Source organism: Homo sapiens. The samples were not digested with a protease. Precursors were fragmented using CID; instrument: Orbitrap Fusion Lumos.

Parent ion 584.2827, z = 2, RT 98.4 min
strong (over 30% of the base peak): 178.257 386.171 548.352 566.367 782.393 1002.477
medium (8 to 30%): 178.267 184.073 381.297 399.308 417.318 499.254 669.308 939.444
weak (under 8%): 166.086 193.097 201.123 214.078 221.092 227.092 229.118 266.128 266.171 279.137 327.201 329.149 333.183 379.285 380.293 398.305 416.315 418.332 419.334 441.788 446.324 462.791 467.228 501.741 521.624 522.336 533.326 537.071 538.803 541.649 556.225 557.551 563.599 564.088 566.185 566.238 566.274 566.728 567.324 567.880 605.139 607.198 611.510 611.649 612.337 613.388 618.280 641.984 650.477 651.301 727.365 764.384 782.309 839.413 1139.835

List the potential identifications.
DLPDDLIGYF
Match confidence: high

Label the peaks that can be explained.
166.086: y1, 201.123: a2, 229.118: b2, 329.149: y2, 386.171: y3, 499.254: y4, 556.225: b5, 612.337: y5, 651.301: b6-H2O, 669.308: b6, 727.365: y6, 764.384: b7-H2O, 782.393: b7, 839.413: b8, 939.444: y8, 1002.477: b9

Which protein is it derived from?
Sorting nexin-17 (SNX17, Q15036), residues 151 to 160.

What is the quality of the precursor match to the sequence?
Against the calculated m/z of 584.2821, the error is +1.1 ppm.

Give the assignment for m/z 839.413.
The signal at m/z 839.413 corresponds to b8, namely the first 8 residues (DLPDDLIG), charge 1+.